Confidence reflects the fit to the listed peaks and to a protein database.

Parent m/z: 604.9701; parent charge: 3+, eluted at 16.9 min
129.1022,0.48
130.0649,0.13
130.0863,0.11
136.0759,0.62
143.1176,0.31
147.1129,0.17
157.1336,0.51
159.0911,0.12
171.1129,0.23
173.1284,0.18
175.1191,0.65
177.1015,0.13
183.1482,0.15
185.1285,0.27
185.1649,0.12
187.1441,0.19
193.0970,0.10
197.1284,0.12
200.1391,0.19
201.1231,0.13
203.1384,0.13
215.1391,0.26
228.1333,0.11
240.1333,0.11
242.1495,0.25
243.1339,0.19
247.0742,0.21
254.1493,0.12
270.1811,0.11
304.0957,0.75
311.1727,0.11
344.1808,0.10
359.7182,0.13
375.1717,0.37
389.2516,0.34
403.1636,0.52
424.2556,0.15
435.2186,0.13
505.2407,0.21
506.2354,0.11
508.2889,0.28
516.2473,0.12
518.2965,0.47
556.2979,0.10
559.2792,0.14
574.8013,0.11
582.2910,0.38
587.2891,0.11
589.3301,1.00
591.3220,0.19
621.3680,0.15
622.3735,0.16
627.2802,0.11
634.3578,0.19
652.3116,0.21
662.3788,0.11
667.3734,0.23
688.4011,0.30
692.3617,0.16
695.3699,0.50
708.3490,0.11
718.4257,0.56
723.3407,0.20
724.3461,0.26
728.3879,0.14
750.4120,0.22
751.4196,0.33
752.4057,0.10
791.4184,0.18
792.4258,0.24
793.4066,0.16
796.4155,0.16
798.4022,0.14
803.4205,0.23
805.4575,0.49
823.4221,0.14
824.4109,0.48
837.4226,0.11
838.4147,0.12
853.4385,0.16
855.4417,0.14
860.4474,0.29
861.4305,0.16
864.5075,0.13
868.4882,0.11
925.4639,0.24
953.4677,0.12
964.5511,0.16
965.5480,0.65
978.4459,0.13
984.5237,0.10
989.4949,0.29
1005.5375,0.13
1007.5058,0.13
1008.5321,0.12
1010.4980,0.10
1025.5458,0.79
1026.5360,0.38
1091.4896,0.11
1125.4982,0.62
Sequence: RFMFLEEGDVAEITR
Confidence: 99%
Formula: C80H125N21O25S | Share of listed intensity explained: 28% | Bonds covered: 11 of 14 | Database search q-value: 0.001 | Measured neutral mass: 1811.888 Da | Order taken from the database: R1-M3, I13-T14
Fragment assignments: 589.3301: y5 | 175.1191: y1 | 1125.4982: b9 | 695.3699: b5 | 824.4109: b6 | 518.2965: y4 | 582.2910: b4 | 389.2516: y3 | 688.4011: y6 | 860.4474: y8 | 989.4949: y9 | 925.4639: a7 | 667.3734: a5 | 803.4205: y7 | 796.4155: a6 | 435.2186: b3 | 953.4677: b7 | 344.1808: int(EIT)

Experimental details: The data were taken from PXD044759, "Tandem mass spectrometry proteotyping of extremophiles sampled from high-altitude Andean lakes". Sample conditions: organism: unclassified Chromatiaceae bacterium; strain: isolate SS13; material: cells. Digestion enzyme: trypsin. These spectra were measured on Q Exactive HF.